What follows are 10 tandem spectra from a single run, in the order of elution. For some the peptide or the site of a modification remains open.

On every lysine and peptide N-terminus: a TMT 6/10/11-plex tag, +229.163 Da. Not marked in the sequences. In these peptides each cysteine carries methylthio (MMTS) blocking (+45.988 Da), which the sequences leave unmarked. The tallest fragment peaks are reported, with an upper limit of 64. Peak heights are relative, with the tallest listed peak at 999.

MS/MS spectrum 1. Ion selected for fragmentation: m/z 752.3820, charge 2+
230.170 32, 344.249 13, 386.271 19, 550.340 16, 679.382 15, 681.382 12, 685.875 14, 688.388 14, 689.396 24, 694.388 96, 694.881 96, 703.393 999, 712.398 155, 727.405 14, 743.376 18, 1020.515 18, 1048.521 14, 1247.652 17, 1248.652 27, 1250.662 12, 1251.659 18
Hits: {"RGTGGS[Phospho]ESSK": 0.55, "RGT[Phospho]GGSESSK": 0.35}
The site of the modification is ambiguous.
Labelled peaks, assuming the first:
- 230.170: intact tag
- 386.271: b1+
- 550.340: y3+
- 679.382: y4+
- 703.393: prec-H3PO4++
- 727.405: b6-H3PO4+
- 743.376: prec-H2O++
- 1020.515: y9-H3PO4+

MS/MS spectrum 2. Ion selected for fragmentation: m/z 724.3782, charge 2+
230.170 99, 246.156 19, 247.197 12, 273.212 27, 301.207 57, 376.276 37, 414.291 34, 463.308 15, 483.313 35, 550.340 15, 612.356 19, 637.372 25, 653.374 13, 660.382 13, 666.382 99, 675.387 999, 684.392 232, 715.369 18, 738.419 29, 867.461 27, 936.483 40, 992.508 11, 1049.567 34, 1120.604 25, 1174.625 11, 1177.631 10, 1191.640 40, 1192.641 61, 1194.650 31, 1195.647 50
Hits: {"ALS[Phospho]ETSSSK": 0.99}
Labelled peaks:
- 230.170: intact tag
- 273.212: a1+
- 301.207: b1+
- 376.276: y1+
- 414.291: b2+
- 463.308: y2+
- 483.313: b3-H3PO4+
- 550.340: y3+
- 612.356: b4-H3PO4+
- 637.372: y4+
- 675.387: prec-H3PO4++
- 715.369: prec-H2O++
- 738.419: y5+
- 867.461: y6+
- 936.483: y7-H3PO4+
- 1049.567: y8-H3PO4+

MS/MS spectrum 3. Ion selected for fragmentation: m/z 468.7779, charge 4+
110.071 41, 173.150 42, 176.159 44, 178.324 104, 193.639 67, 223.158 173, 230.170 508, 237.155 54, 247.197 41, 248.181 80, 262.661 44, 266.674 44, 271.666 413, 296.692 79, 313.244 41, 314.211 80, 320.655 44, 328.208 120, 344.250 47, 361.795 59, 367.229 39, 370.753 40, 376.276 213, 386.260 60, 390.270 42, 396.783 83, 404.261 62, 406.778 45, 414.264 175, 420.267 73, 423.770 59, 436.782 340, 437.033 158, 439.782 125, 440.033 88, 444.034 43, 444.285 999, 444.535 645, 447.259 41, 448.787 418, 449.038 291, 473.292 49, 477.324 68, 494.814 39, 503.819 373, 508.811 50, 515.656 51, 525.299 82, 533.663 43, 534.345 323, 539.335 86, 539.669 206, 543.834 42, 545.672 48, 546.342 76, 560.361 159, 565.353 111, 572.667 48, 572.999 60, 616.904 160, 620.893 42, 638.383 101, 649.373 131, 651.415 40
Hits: {"RSS[Phospho]IIKDGTK": 0.90, "RS[Phospho]SIIKDGTK": 0.05}
The site of the modification is ambiguous.
Labelled peaks, assuming the first:
- 193.639: b1++
- 230.170: intact tag
- 237.155: b2++
- 271.666: b3-H3PO4++
- 320.655: b3++
- 328.208: b4-H3PO4++
- 376.276: y1+
- 444.285: prec-H3PO4++++
- 444.535: prec-H3PO4++++ isotope
- 477.324: y2+
- 494.814: y5-H2O++
- 503.819: y5++
- 534.345: y3+
- 560.361: y6++
- 616.904: y7++
- 620.893: b7-H3PO4++
- 649.373: y4+
- 651.415: y8-H3PO4++

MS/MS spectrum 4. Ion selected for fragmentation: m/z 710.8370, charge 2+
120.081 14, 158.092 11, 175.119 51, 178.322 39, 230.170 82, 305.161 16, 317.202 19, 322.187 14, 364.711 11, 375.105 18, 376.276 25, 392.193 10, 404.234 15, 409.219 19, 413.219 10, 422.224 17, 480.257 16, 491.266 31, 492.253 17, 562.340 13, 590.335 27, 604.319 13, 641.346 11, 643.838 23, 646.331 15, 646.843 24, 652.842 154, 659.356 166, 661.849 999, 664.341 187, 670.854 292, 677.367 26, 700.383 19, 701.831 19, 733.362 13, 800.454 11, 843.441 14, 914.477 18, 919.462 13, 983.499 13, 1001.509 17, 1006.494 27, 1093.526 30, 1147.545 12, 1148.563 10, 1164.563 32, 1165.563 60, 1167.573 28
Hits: {"SSSVS[Phospho]PSASFR": 0.95}
Labelled peaks:
- 120.081: imm. F
- 158.092: y1-NH3+
- 175.119: y1+
- 230.170: intact tag
- 305.161: y2-NH3+
- 317.202: b1+
- 322.187: y2+
- 392.193: y3-NH3+
- 404.234: b2+
- 409.219: y3+
- 480.257: y4+
- 491.266: b3+
- 562.340: a4+
- 590.335: b4+
- 646.331: y6-H2O+
- 659.356: b5-H3PO4+
- 661.849: prec-H3PO4++
- 664.341: y6+
- 701.831: prec-H2O++
- 733.362: y7-H3PO4+
- 843.441: b7-H3PO4+
- 914.477: b8-H3PO4+
- 919.462: y9-H3PO4+
- 1001.509: b9-H3PO4+
- 1006.494: y10-H3PO4+

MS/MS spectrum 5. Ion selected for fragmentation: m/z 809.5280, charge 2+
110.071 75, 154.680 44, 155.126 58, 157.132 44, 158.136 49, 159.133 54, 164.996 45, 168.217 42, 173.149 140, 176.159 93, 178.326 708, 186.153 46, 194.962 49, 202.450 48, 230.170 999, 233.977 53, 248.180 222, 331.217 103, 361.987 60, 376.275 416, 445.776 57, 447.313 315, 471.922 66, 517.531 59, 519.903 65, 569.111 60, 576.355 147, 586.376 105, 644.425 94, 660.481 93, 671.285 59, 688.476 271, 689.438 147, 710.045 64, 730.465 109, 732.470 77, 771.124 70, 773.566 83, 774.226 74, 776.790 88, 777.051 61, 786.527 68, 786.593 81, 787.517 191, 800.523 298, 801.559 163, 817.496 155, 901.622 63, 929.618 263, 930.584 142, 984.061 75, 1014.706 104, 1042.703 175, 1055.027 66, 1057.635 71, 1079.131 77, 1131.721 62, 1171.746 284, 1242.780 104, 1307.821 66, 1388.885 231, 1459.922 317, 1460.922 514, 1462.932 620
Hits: {"TKIQLEAK": 0.99}
Labelled peaks:
- 230.170: intact tag
- 331.217: b1+
- 376.275: y1+
- 447.313: y2+
- 576.355: y3+
- 586.376: b6++
- 644.425: y7++
- 660.481: a2+
- 688.476: b2+
- 689.438: y4+
- 773.566: a3+
- 800.523: prec-H2O++
- 801.559: b3+
- 817.496: y5+
- 901.622: a4+
- 929.618: b4+
- 930.584: y6+
- 1014.706: a5+
- 1042.703: b5+
- 1171.746: b6+
- 1242.780: b7+

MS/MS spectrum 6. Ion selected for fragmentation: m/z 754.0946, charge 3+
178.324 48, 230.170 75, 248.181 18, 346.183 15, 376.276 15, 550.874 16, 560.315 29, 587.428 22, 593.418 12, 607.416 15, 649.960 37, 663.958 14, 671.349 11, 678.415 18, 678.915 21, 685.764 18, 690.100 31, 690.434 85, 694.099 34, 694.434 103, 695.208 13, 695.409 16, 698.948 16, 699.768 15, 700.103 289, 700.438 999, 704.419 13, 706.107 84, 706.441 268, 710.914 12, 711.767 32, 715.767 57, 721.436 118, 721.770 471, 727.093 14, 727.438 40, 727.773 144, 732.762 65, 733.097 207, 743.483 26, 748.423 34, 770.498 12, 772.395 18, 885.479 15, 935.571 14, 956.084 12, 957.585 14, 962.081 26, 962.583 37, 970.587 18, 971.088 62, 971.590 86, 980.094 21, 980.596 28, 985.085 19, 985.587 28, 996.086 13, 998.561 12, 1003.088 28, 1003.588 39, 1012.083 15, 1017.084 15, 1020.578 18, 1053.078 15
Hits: {"KS[Phospho]SKLIM[Oxidation]ELTGGGR": 0.45, "KSS[Phospho]KLIM[Oxidation]ELTGGGR": 0.45}
The site of the modification is ambiguous.
Labelled peaks, assuming the first:
- 230.170: intact tag
- 346.183: y4+
- 550.874: b4-H3PO4++
- 560.315: y6+
- 587.428: b1+
- 607.416: b5-H3PO4++
- 663.958: b6-H3PO4++
- 671.349: y7-H2O+
- 704.419: b6-NH3++
- 721.436: prec-H3PO4+++
- 732.762: prec-CH4SO+++
- 743.483: b3-H3PO4+
- 748.423: prec-NH3+++
- 772.395: y8-CH4SO+
- 885.479: y9-CH4SO+
- 998.561: y10-CH4SO+

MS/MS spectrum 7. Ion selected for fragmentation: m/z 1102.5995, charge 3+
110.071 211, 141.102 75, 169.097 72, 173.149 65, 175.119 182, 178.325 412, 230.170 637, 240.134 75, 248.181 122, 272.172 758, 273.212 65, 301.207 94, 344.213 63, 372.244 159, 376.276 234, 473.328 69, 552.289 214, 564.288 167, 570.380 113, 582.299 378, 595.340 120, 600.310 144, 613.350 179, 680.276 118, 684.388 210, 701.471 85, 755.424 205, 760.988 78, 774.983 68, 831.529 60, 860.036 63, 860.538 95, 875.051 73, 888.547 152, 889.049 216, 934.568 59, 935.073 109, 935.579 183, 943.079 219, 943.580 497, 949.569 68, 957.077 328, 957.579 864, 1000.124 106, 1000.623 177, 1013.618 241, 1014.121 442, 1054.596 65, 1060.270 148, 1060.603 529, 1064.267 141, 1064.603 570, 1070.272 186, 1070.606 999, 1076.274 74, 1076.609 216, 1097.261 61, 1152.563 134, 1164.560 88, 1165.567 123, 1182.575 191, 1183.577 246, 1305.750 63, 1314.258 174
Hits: {"NKPRPPSLSLLGGHLPSTLSDGPSS[Phospho]PR": 0.80, "NKPRPPSLSLLGGHLPSTLSDGPS[Phospho]SPR": 0.05}
The site of the modification is ambiguous.
Labelled peaks, assuming the first:
- 110.071: imm. H
- 175.119: y1+
- 230.170: intact tag
- 272.172: y2+
- 344.213: b1+
- 582.299: y6-H3PO4+
- 680.276: y6+
- 701.471: b2+
- 774.983: b10++
- 831.529: b11++
- 860.036: b12++
- 860.538: b12++ isotope
- 888.547: b13++
- 889.049: b13++ isotope
- 957.077: b14++
- 1013.618: b15++
- 1014.121: b15++ isotope
- 1182.575: y12-H3PO4+
- 1183.577: y12-H3PO4+ isotope

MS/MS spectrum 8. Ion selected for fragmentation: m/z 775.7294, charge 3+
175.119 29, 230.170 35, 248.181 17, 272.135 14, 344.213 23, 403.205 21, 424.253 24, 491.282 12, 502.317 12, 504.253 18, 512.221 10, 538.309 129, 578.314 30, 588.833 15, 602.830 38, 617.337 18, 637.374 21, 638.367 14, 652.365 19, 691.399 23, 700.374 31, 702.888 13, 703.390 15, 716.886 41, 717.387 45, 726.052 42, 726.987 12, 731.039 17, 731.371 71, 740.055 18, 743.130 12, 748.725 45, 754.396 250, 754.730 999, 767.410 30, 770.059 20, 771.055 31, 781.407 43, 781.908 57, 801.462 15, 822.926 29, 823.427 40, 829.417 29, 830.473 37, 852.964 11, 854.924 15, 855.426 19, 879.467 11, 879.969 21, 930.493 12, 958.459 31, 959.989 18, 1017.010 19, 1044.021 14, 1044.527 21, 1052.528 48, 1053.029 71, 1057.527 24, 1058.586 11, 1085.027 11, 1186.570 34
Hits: {"NFSLRIDEVEEM[Oxidation]LTNNR": 0.99}
Labelled peaks:
- 175.119: y1+
- 230.170: intact tag
- 272.135: y2-NH3+
- 344.213: b1+
- 403.205: y3+
- 424.253: b5++
- 491.282: b2+
- 504.253: y4+
- 538.309: b7++
- 578.314: b3+
- 602.830: b8++
- 617.337: y5+
- 652.365: b9++
- 691.399: b4+
- 700.374: y6-CH4SO+
- 716.886: b10++
- 717.387: b10++ isotope
- 754.396: prec-CH4SO+++
- 770.059: prec-NH3+++
- 781.407: b11++
- 781.908: b11++ isotope
- 829.417: y7-CH4SO+
- 830.473: b5-NH3+
- 854.924: b12++
- 855.426: b12++ isotope
- 958.459: y8-CH4SO+
- 1057.527: y9-CH4SO+
- 1058.586: b7-NH3+
- 1186.570: y10-CH4SO+

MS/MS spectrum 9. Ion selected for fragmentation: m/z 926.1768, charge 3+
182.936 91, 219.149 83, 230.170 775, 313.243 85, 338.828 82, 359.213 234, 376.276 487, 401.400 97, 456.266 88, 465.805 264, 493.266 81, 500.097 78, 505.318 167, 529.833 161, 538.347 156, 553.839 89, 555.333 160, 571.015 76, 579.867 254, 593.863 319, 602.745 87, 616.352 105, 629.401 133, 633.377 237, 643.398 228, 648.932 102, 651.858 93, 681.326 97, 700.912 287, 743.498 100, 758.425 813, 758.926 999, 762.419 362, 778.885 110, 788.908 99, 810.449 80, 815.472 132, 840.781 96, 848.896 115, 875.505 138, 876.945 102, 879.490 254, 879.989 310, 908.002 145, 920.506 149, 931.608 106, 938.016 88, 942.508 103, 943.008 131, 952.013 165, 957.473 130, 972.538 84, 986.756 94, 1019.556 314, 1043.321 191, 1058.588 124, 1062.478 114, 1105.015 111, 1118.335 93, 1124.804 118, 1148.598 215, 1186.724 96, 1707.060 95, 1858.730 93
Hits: {"TKLEQQVDDLEGSLEQEK": 0.99}
Labelled peaks:
- 230.170: intact tag
- 376.276: y1+
- 465.805: b4++
- 505.318: y2+
- 529.833: b5++
- 593.863: b6++
- 616.352: y3-NH3+
- 633.377: y3+
- 643.398: b7++
- 700.912: b8++
- 758.425: b9++
- 758.926: b9++ isotope
- 762.419: y4+
- 875.505: y5+
- 879.490: b11++
- 879.989: b11++ isotope
- 908.002: b12++
- 920.506: prec-NH3+++
- 942.508: b13-H2O++
- 943.008: b13-NH3++
- 1019.556: y7+
- 1148.598: y8+
- 1186.724: b6+

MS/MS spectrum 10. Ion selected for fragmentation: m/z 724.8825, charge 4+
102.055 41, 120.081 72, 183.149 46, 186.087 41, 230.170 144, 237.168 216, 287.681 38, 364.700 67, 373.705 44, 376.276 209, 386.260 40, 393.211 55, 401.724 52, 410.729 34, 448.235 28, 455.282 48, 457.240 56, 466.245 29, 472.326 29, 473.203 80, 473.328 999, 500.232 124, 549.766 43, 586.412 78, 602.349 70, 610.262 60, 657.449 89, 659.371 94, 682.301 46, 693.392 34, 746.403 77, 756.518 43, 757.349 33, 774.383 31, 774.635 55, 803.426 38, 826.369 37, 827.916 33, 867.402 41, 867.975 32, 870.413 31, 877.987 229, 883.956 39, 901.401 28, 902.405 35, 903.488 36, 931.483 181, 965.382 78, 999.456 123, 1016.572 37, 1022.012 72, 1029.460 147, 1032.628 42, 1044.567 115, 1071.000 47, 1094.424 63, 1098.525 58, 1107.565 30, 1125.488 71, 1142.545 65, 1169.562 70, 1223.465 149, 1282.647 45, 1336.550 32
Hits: {"GVS[Phospho]FGSGQLPPYDHLFEVALPK": 0.99}
Labelled peaks:
- 102.055: imm. E
- 120.081: imm. F
- 186.087: int. GQ
- 230.170: intact tag
- 237.168: y2++
- 376.276: y1+
- 386.260: b2+
- 455.282: b3-H3PO4+
- 473.203: int. PPYD
- 473.328: y2+
- 586.412: y3+
- 602.349: b4-H3PO4+
- 610.262: int. PPYDH
- 657.449: y4+
- 659.371: b5-H3PO4+
- 746.403: b6-H3PO4+
- 756.518: y5+
- 757.349: b5+
- 803.426: b7-H3PO4+
- 826.369: b6-H2O+
- 867.402: b14-H2O++
- 877.987: y13++
- 883.956: b15-H3PO4++
- 901.401: b7+
- 931.483: b8-H3PO4+
- 1022.012: b17-H3PO4++
- 1029.460: b8+
- 1032.628: y7+
- 1044.567: b9-H3PO4+
- 1071.000: b17++
- 1142.545: b9+

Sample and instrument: Species of origin: Mus musculus. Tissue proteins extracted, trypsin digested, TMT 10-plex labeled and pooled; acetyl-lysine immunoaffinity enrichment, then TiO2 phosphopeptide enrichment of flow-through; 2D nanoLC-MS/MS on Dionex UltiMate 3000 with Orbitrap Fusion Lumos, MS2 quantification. enzyme=trypsin. The measurements were made on Orbitrap Fusion Lumos.